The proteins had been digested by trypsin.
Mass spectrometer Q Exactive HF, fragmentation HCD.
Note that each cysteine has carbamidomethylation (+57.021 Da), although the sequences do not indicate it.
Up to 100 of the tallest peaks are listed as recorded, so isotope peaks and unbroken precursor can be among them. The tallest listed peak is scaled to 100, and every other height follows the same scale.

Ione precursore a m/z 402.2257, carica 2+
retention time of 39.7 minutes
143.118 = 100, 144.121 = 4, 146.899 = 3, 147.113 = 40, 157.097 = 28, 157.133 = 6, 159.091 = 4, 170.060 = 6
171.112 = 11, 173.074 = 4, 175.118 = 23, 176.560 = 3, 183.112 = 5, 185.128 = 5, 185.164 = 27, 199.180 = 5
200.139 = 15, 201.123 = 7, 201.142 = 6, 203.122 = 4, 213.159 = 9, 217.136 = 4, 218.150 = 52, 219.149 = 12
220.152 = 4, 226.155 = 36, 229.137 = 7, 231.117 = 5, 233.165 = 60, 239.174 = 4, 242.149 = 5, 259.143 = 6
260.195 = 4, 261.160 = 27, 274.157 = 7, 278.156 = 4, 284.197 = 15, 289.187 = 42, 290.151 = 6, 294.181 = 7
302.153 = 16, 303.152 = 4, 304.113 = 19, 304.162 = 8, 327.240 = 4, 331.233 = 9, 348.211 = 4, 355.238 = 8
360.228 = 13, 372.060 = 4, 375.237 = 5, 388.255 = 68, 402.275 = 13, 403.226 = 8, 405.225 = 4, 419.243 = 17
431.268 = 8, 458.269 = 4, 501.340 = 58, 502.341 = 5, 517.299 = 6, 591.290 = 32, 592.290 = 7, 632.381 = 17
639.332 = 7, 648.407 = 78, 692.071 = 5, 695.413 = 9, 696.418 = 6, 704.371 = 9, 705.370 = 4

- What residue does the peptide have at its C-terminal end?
  K, that is, lysine.

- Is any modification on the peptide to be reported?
  Nope.

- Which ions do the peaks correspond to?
  147.113 -> y(1)+ +K; 261.160 -> y(3)+ +GG; 360.228 -> y(4)+ +V; 431.268 -> y(5)+ +A; 591.290 -> y(6)+ +C; 704.371 -> y(7)+ +L; 213.159 -> b(2)+ +VL; 639.332 -> b(7)-H2O+; 185.164 -> a(2)+; 592.290 -> y(6)+ isotope; 705.370 -> y(7)+ isotope

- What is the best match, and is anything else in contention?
  VLCAVGGK
Estimated confidence: 0.90
Other contenders: -
Looks chimeric with: GVFIVAAK (2+), giving 157.097 -> b(2)+; 218.150 -> y(2)+; 289.187 -> y(3)+; 388.255 -> y(4)+; 501.340 -> y(5)+; 648.407 -> y(6)+